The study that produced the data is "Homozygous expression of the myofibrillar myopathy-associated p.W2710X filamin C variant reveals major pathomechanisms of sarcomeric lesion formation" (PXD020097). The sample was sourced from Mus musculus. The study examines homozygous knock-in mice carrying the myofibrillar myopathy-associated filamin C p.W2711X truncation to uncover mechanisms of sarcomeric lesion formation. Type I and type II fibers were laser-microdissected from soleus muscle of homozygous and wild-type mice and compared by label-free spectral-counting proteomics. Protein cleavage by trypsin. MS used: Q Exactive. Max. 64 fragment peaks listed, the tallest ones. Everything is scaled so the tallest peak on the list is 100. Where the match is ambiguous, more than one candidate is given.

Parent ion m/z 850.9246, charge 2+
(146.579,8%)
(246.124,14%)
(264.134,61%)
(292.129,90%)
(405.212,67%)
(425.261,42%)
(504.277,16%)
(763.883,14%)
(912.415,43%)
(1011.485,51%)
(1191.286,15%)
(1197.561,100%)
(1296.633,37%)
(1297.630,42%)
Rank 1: [Carbamidomethyl]-SFLVWVNEEDHLR (confidence 65%)
Observed mass: 1699.835 Da
Fragment assignments: 264.134 a2 | 292.129 b2 | 405.212 b3 | 425.261 y3 | 504.277 b4 | 912.415 y7 | 1011.485 y8 | 1197.561 y9 | 1296.633 y10 | 1297.630 y10 iso1